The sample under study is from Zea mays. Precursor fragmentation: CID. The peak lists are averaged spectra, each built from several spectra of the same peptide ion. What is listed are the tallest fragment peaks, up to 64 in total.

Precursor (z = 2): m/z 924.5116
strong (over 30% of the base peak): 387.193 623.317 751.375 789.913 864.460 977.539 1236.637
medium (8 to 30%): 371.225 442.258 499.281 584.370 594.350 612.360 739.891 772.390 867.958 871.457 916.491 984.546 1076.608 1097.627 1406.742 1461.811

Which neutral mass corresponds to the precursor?
M = (m/z − 1.00728) × 2 = 1847.009 Da.

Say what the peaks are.
371.225 b4
387.193 y3
442.258 b5
499.281 b6
584.370 a7
594.350 b7-H2O
612.360 b7
623.317 y5
751.375 y6
772.390 b8
789.913 y14 2+
864.460 y7
867.958 y16 2+
871.457 b9
977.539 y8
984.546 b10
1076.608 y9
1097.627 b11
1236.637 y10
1406.742 y12
1461.811 b14

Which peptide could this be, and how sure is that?
LGVTAGIC(+57.02)VLIQHVPDR [near certain]